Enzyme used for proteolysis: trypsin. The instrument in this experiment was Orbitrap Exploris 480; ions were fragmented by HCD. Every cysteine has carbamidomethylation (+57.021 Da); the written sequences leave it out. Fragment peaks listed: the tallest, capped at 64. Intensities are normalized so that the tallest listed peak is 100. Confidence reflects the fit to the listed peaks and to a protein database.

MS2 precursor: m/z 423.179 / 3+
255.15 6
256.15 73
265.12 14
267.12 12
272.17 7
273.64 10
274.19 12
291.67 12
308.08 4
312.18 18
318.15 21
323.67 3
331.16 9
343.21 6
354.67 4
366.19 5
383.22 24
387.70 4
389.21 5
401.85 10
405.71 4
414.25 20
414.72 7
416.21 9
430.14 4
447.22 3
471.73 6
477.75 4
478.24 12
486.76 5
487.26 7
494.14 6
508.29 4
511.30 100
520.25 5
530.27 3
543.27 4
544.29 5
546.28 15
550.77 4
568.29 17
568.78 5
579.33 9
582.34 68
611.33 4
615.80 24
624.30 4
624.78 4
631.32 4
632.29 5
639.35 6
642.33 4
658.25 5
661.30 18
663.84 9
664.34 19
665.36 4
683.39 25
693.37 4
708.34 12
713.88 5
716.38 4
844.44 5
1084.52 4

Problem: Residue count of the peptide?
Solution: It has 10 residues.

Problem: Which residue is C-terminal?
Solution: That is arginine (R).

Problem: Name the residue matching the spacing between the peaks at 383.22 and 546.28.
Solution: The residue matching the gap of 163.06 is tyrosine (Y), residue mass 163.06.

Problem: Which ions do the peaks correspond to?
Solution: 312.18 is y2 +HR; 383.22 is y3 +A; 546.28 is y4 +Y; 273.64 is y4^2+; 661.30 is y5 +D; 331.16 is y5^2+; 387.70 is y6^2+ +L; 416.21 is y7^2+ +G; 308.08 is b2 +M[Oxidation]C; 494.14 is b4 +EG; 366.19 is y3-17; 471.73 is y8-18^2+; 658.25 is b6-64; 401.85 is prec-64^3+

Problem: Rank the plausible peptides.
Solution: M[Oxidation]CEGLDYAHR
P(correct): 0.99